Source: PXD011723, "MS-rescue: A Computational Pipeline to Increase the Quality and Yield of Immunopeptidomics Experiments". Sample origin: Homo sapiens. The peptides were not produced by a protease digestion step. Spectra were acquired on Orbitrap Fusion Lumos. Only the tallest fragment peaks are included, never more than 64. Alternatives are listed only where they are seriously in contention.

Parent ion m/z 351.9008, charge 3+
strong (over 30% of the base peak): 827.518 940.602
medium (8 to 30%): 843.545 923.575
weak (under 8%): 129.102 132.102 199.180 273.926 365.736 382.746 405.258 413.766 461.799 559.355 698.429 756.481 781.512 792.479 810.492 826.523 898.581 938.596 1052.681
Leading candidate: IPKRIRSAL, probability 99%
Mods: none
Elemental formula: C47H88N16O11
Error: -1.2 ppm
Explained intensity: 69%
Backbone bonds with an ion: 4 of 8
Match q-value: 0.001
Source protein: RAD50-interacting protein 1 (RINT1, Q6NUQ1)
Taxon: Homo sapiens
Stretches of unproven order: K3-R4, I5-A8
Peak labels: 132.102 is y1; 559.355 is y5; 843.545 is y7; 940.602 is y8; 461.799 is b8++; 698.429 is y6-NH3; 826.523 is y7-NH3; 413.766 is y7-NH3++; 923.575 is y8-NH3